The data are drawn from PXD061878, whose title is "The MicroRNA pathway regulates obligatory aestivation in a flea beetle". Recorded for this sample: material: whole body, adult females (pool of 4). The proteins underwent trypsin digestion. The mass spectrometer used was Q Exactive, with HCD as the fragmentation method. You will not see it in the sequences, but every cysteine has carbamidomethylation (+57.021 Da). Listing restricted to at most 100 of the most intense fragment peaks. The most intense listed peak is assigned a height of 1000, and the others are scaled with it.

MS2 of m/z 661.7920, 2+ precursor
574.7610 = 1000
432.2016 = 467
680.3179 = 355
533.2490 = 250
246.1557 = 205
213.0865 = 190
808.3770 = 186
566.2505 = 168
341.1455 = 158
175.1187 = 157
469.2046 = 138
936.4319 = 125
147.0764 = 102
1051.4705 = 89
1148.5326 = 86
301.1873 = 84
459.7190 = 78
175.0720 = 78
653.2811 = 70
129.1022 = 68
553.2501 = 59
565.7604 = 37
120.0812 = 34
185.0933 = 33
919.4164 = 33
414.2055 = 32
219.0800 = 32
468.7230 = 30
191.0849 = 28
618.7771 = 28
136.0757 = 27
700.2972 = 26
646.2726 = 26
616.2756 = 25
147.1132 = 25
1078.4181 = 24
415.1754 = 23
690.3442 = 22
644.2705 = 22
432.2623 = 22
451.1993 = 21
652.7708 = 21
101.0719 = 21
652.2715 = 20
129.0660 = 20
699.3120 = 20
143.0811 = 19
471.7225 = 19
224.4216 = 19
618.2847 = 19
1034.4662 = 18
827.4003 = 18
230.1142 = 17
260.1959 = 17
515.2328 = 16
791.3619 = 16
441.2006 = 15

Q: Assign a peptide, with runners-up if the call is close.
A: SSPDQQFTPCR
ID confidence: almost certain

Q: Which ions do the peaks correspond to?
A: 101.0719 Imm-Q | 120.0812 Imm-F | 147.0764 a2 | 175.0720 b2 | 175.1187 y1 | 185.0933 internal SP | 213.0865 internal PD | 341.1455 internal PDQ | 415.1754 y3-NH3 | 432.2016 y3 | 459.7190 y7-H2O 2+ | 468.7230 y7 2+ | 469.2046 internal PDQQ | 515.2328 y4-H2O | 533.2490 y4 | 565.7604 y9-H2O 2+ | 566.2505 y9-NH3 2+ | 574.7610 y9 2+ | 616.2756 internal PDQQF | 618.2847 y10 2+ | 653.2811 precursor-NH3 2+ | 680.3179 y5 | 791.3619 y6-NH3 | 808.3770 y6 | 919.4164 y7-NH3 | 936.4319 y7 | 1051.4705 y8 | 1148.5326 y9

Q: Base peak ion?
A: Ion y9 2+ is the peak at m/z 574.7610: the last 9 residues (PDQQFTPCR), charge 2+.